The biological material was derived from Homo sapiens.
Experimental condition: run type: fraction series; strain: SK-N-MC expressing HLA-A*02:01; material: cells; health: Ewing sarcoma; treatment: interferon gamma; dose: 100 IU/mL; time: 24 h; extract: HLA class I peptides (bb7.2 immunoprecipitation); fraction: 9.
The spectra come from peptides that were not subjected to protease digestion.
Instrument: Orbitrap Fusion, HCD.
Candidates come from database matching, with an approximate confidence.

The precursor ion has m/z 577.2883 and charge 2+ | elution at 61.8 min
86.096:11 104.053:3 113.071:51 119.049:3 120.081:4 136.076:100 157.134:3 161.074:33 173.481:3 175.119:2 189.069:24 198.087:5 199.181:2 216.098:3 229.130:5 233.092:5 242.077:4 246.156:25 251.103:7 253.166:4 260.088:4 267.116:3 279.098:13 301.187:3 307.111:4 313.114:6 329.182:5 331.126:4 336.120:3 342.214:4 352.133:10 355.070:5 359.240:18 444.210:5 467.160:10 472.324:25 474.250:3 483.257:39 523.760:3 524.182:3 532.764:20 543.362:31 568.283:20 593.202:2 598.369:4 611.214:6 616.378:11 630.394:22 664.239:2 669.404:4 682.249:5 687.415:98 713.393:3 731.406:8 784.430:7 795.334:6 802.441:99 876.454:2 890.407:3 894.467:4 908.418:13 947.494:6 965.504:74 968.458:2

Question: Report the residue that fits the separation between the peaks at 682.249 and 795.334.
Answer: The gap amounts to 113.085; the matching residue is leucine or isoleucine (L/I) at residue mass 113.084.

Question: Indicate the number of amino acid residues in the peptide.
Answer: It contains 11 residues.

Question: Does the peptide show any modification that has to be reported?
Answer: Nope.

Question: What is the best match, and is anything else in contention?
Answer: GMYDGSALIRA
Assignment confidence: 99%

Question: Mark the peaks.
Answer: y2 at 246.156 | y3 at 359.240 | y4 at 472.324 | y5 at 543.362 | y6 at 630.394 | y7 at 687.415 | y8 at 802.441 | y9 at 965.504 | y9²⁺ at 483.257 | b2 at 189.069 | b3 at 352.133 | b4 at 467.160 | b5 at 524.182 | b6 at 611.214 | b7 at 682.249 | b8 at 795.334 | b9 at 908.418 | b10²⁺ at 532.764 | y2-NH3 at 229.130 | y3-NH3 at 342.214 | y7-H2O at 669.404 | y8-H2O at 784.430 | y9-H2O at 947.494 | y9-H2O²⁺ at 474.250 | b6-H2O at 593.202 | b7-H2O at 664.239 | b9-H2O at 890.407 | b10-H2O²⁺ at 523.760 | a2 at 161.074 | precursor-H2O²⁺ at 568.283 | int. GSA-H2O at 198.087 | int. GSA at 216.098 | int. DGS-H2O at 242.077 | int. YD-CO at 251.103 | int. DGS at 260.088 | int. YD at 279.098 | int. GSAL at 329.182 | int. DGSA at 331.126 | int. YDG at 336.120 | Imm-L/I at 86.096 | Imm-M at 104.053 | Imm-Y at 136.076

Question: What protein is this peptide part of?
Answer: Chromodomain-helicase-DNA-binding protein 4 (CHD4, Q14839), residues 1038 to 1048.

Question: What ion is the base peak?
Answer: The ion at m/z 136.076 is Imm-Y, corresponding to the immonium ion of tyrosine.

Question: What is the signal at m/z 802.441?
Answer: Assignment for m/z 802.441: y8, i.e. the last 8 residues (DGSALIRA), charge 1+.